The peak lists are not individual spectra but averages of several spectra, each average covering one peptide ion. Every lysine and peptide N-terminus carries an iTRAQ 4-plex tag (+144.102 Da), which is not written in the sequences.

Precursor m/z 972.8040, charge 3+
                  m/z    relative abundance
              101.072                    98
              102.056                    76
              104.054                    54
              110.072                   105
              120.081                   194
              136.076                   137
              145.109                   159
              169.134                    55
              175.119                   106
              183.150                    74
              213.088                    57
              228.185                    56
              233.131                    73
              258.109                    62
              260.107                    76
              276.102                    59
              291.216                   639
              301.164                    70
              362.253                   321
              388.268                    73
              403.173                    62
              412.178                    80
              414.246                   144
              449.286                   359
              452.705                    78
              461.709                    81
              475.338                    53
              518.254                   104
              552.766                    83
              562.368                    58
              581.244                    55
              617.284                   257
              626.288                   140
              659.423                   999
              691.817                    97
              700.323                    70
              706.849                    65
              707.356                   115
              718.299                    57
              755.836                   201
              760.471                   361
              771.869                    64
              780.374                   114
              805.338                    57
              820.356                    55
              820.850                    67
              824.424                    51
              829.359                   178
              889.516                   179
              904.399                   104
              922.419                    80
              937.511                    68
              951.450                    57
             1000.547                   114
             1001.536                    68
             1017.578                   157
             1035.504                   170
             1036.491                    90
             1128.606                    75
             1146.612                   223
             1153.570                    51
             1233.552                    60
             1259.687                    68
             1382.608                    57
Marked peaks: 291.216 = y1 +K, 362.253 = y2 +A, 449.286 = y3 +S, 562.368 = y4 +L, 659.423 = y5 +P, 760.471 = y6 +T, 889.516 = y7 +E, 1017.578 = y8 +Q, 1146.612 = y9 +E, 1259.687 = y10 +I, 412.178 = b6(2+), 922.419 = b7 +V, 461.709 = b7(2+), 1035.504 = b8 +L, 518.254 = b8(2+), 626.288 = b10(2+) +SE, 1382.608 = b11 +M, 691.817 = b11(2+), 755.836 = b12(2+) +Q, 829.359 = b13(2+) +M[Oxidation], 1000.547 = y8-17, 1128.606 = y9-18, 301.164 = b2-98, 414.246 = b3-98, 581.244 = b4-18, 718.299 = b5-18, 805.338 = b6-18, 403.173 = b6-18(2+), 904.399 = b7-18, 452.705 = b7-18(2+), 552.766 = b9-18(2+), 1233.552 = b10-18, 617.284 = b10-18(2+), 706.849 = b12-98(2+), 780.374 = b13-98(2+), 820.356 = b13-18(2+), 820.850 = b13-17(2+), 258.109 = int(EQ), 260.107 = int(MQ), 276.102 = int(QM[Oxidation]), 101.072 = Imm-Q, 102.056 = Imm-E, 104.054 = Imm-M, 110.072 = Imm-H, 145.109 = cleaved tag, 1001.536 = y8-17 iso1, 1036.491 = b8 iso1
Sequence: SS[Phospho]ISHSVLSEMQM[Oxidation]IEQETPLSAK 0.75; else S[Phospho]SISHSVLSEMQM[Oxidation]IEQETPLSAK 0.20
The peaks do not settle the modification site.

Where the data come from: This sample is of Mus musculus origin. Frag. method: HCD.